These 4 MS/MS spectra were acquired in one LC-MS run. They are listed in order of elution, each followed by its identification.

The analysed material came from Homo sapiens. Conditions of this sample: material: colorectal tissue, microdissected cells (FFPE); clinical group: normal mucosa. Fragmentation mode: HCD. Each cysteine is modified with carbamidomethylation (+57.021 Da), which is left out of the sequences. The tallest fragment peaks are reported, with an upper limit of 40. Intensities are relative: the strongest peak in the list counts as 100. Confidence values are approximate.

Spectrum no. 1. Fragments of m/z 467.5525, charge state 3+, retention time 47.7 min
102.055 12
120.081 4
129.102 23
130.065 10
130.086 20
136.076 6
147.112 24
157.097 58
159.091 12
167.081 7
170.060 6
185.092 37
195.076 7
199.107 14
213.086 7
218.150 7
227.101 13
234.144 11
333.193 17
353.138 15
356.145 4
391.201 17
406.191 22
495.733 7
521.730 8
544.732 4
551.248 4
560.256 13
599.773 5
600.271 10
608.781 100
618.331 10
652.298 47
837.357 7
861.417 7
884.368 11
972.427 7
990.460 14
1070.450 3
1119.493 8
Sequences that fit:
* PSPEEQDREWK | 99%
Mods: none | Source protein: Golgi integral membrane protein 4 (GOLIM4, O00461)
Matched peaks: y1 (147.112), y2 (333.193), y4 (618.331), y6 (861.417), y7 (990.460), y7++ (495.733), y8 (1119.493), y8++ (560.256), y9++ (608.781), y9+++ (406.191), y10++ (652.298), b2 (185.092), y1-H2O (129.102), y1-NH3 (130.086), y8-H2O++ (551.248), y9-H2O++ (599.773), y9-NH3++ (600.271), b2-H2O (167.081), a2 (157.097), internal-PE-CO (199.107), internal-PE (227.101), internal-PEE (356.145), E immonium (102.055), W immonium (159.091)

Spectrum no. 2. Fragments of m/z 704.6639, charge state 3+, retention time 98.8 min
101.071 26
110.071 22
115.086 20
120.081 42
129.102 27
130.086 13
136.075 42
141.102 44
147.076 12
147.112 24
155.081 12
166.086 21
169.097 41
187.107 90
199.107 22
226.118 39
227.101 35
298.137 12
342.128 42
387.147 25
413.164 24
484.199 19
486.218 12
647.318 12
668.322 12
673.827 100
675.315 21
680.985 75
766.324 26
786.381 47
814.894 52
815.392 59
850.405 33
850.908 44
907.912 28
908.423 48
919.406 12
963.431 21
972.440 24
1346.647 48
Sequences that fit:
* APEDAGPQPGSYEIRHYGPA | 90%
Mods: none | Source protein: Heme-binding protein 2 (HEBP2, Q9Y5Z4)
Matched peaks: y2 (187.107), y12 (1346.647), y12++ (673.827), y14++ (786.381), y15++ (814.894), y16++ (850.405), y17++ (907.912), y18++ (972.440), y19+++ (680.985), b2 (169.097), b3 (298.137), b4 (413.164), b5 (484.199), b8 (766.324), b18++ (963.431), y3-H2O (226.118), a2 (141.102), internal-GP (155.081), internal-PE-CO (199.107), internal-PE (227.101), internal-PED (342.128), Q immonium (101.071), H immonium (110.071), Y immonium (136.075), y15++ 13C (815.392), y16++ 13C (850.908)

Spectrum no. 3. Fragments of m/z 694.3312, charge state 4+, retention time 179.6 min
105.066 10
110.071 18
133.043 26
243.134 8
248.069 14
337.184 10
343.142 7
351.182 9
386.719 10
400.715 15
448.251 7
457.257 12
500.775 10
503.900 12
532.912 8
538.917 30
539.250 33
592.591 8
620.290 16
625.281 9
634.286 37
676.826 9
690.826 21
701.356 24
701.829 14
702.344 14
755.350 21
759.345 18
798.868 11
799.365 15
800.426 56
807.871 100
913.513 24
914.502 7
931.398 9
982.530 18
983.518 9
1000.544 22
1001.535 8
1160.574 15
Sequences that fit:
* TSQREVVLSCPN(deam)GGSLTHTYTHIES | 90%
Mods: deamidation on N12 | Source protein: Mucin-2 (MUC2, Q02817)
Matched peaks: y13++ (701.829), y14++ (759.345), y15++ (807.871), y15+++ (538.917), y17++ (931.398), b6 (701.356), b6++ (351.182), b7 (800.426), b7++ (400.715), b8 (913.513), b8++ (457.257), b9 (1000.544), b9++ (500.775), b10 (1160.574), y15-H2O++ (798.868), y15-NH3++ (799.365), b8-H2O++ (448.251), b9-H2O (982.530), b9-NH3 (983.518), internal-IE (243.134), internal-SC (248.069), H immonium (110.071), C(cam) immonium (133.043), y15+++ 13C (539.250)

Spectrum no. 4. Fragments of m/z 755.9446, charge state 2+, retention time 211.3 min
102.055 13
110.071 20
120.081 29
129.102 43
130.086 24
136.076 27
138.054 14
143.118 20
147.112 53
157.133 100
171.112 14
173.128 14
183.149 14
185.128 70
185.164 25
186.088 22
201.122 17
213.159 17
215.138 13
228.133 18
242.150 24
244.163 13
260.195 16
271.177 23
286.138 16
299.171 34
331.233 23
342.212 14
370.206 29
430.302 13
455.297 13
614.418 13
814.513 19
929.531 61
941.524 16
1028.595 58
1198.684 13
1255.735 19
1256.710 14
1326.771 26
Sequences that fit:
* AIAGGLVDAEALVALK | 99%
Mods: none | Source protein: NADH-ubiquinone oxidoreductase 75 kDa subunit, mitochondrial (NDUFS1, P28331)
Matched peaks: y1 (147.112), y2 (260.195), y3 (331.233), y4 (430.302), y6 (614.418), y8 (814.513), y9 (929.531), y10 (1028.595), y12 (1198.684), y13 (1255.735), y14 (1326.771), b2 (185.128), b5 (370.206), y1-H2O (129.102), y1-NH3 (130.086), a2 (157.133), a5 (342.212), internal-GL-CO (143.118), internal-GL (171.112), internal-LV-CO (185.164), internal-AGG (186.088), internal-LV (213.159), internal-GGL (228.133), internal-IAG (242.150), internal-VDA (286.138), internal-IAGG (299.171), E immonium (102.055)